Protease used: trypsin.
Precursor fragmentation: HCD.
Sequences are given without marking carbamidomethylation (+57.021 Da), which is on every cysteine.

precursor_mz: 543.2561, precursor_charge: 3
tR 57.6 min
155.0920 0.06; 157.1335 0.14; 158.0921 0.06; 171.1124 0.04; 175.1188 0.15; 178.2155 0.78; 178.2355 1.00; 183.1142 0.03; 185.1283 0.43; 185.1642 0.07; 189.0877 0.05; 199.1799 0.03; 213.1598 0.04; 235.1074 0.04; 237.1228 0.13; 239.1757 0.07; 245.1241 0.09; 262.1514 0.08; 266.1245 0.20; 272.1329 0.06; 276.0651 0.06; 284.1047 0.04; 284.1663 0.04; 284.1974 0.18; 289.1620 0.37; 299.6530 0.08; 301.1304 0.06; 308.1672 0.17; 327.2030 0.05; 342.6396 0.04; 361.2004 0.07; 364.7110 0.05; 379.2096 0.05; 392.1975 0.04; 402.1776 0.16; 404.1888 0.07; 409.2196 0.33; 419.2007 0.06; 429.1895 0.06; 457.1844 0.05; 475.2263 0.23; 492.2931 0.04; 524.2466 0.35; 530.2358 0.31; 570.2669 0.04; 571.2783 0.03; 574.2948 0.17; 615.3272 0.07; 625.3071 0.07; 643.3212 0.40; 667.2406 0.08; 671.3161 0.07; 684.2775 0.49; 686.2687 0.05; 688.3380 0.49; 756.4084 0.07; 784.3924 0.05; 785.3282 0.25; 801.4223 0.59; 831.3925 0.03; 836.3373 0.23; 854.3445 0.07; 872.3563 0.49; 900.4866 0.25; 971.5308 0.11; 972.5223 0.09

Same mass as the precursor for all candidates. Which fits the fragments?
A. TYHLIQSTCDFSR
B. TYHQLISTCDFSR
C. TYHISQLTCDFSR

Answer: B (TYHQLISTCDFSR). Looking at matched b and y ions, we get 10 for A, 12 for B and 8 for C.

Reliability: 99%
Ion assignments: [(158.0921, "y1-17"), (175.1188, "y1"), (237.1228, "a2"), (245.1241, "y2-17"), (262.1514, "y2"), (342.6396, "y5^2+"), (379.2096, "internal HQL"), (392.1975, "y3-17"), (402.1776, "b3"), (409.2196, "y3"), (429.1895, "internal YHQ"), (492.2931, "internal HQLI"), (524.2466, "y4"), (530.2358, "b4"), (615.3272, "a5"), (625.3071, "b5-18"), (643.3212, "b5"), (684.2775, "y5"), (756.4084, "b6"), (785.3282, "y6"), (854.3445, "y7-18"), (872.3563, "y7")]
Further peaks fit a co-eluting peptide: LAVLNVADNR, charge 2, m/z 542.81; its peaks: b2 185.1283, b3 284.1974, y2 289.1620, y3 404.1888, y4 475.2263, y5 574.2948, y6 688.3380, y7 801.4223, y8 900.4866, y9 971.5308